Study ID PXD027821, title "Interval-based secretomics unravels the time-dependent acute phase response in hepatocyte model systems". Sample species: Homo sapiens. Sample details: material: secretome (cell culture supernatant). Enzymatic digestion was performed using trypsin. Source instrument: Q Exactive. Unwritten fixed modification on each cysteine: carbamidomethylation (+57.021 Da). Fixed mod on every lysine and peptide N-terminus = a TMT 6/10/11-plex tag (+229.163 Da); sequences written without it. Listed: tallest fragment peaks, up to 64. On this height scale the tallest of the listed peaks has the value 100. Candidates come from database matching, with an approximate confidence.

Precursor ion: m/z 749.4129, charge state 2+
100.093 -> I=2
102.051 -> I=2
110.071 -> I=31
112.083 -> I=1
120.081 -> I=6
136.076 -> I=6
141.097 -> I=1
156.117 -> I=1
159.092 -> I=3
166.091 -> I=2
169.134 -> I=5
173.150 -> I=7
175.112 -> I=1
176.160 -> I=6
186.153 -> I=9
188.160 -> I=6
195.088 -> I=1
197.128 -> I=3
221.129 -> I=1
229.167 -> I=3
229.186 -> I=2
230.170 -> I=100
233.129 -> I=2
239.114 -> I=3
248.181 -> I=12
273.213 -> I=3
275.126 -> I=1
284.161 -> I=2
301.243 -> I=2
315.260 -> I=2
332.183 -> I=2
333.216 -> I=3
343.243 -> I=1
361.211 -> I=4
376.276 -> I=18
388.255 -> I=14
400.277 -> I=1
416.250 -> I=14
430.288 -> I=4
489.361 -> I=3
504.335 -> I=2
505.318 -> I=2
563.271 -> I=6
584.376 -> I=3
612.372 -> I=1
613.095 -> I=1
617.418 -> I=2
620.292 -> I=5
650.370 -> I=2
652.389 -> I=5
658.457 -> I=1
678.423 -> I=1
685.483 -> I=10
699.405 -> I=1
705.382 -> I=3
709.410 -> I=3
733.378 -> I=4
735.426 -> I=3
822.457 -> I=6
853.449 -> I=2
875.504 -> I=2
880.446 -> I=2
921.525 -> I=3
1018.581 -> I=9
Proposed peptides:
#1 WPVSM[Oxidation]FEK [99%]
Mass error: +0.6 ppm
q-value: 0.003
Protein: Glycogen phosphorylase, brain form (PYGB, P11216)
Protein's organism: Homo sapiens
Precursor neutral mass: 1496.811 Da
Order not fixed by the main ion series: P2-V3
Assignments: y1 376.28, y2 505.32, y3 652.39, b1 416.25, b3 612.37, b4 699.41, y4-CH4SO 735.43, y5-CH4SO 822.46, y6-CH4SO 921.53, y7-CH4SO 1018.58, a1 388.26, a3 584.38, Imm-F 120.08, Imm-W 159.09, tag ion 230.17